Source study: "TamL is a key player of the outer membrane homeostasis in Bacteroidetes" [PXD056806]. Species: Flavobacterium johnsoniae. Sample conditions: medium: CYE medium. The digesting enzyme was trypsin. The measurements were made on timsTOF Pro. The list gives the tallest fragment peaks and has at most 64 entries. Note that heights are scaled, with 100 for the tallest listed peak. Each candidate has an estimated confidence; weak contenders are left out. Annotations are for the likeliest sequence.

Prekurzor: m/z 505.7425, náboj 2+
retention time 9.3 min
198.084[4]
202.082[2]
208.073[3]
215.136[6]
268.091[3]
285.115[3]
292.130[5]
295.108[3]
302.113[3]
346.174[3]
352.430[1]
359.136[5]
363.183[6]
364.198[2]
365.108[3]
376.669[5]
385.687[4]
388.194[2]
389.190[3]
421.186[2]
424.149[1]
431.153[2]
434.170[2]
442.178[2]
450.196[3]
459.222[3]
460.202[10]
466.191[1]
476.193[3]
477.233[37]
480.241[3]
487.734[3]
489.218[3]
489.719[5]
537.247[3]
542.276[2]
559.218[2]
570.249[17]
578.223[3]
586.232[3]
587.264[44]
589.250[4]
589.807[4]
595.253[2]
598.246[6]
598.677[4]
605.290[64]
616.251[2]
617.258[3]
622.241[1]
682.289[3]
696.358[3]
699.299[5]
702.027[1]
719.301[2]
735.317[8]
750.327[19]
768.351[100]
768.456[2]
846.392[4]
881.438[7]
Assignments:
- 202.082: int NS
- 215.136: a2
- 292.130: int YQ
- 363.183: y3
- 388.194: b3-H2O
- 459.222: y4-H2O
- 460.202: y4-NH3
- 477.233: y4
- 605.290: y5
- 735.317: b6
- 750.327: y6-H2O
- 768.351: y6
- 881.438: y7
Proposed peptides:
#1 ELYQNSEK [near certain, 99%]
Modified residues: none; Chemical formula: C43H67N11O17; Calculated monoisotopic mass: 1009.4716 Da; Share of listed intensity explained: 58%; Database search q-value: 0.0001